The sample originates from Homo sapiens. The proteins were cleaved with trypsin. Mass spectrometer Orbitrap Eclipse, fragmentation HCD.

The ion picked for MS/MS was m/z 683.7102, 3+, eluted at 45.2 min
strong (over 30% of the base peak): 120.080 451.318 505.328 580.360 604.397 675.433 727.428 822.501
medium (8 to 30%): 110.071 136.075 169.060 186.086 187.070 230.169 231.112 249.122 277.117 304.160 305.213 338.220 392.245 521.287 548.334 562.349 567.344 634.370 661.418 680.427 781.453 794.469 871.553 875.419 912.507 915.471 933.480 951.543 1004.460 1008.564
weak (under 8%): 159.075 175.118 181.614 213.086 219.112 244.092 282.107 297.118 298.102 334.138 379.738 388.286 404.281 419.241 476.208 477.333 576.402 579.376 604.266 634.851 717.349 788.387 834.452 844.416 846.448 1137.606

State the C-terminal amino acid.
It is lysine (K).

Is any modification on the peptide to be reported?
Yes, the following: a TMTpro tag on the N-terminus and a TMTpro tag on K13.

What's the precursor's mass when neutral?
The m/z less the proton mass (1.00728), all multiplied by 3, is 2048.109 Da.

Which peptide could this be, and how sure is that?
[+304.2071]-SLVAFEGEGQFEK[+304.2071], 99%

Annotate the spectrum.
[(675.433, "b(4)"), (451.318, "y(1)"), (604.397, "b(3)"), (580.360, "y(2)"), (120.080, "imm. F"), (727.428, "y(3)"), (505.328, "b(2)"), (822.501, "b(5)"), (951.543, "b(6)"), (187.070, "internal EG"), (305.213, "cleaved tag"), (277.117, "internal FE"), (392.245, "b(1)"), (186.086, "internal GQ"), (562.349, "y(2)-H2O"), (169.060, "internal EG-H2O"), (912.507, "y(5)"), (249.122, "internal FE-CO"), (1008.564, "b(7)"), (576.402, "a(3)"), (334.138, "internal FEG"), (477.333, "a(2)"), (159.075, "internal EG-CO"), (219.112, "internal AF"), (1137.606, "b(8)"), (244.092, "internal GEG"), (419.241, "y(4)-H2O++")]

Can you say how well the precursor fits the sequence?
Compared with the calculated m/z (683.7098), the error amounts to +0.6 ppm.

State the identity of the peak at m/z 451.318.
m/z 451.318, ion y(1), the last residue (K), charge 1+.

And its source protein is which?
Histone-lysine N-methyltransferase NSD2 (NSD2, O96028), residues 280 to 292.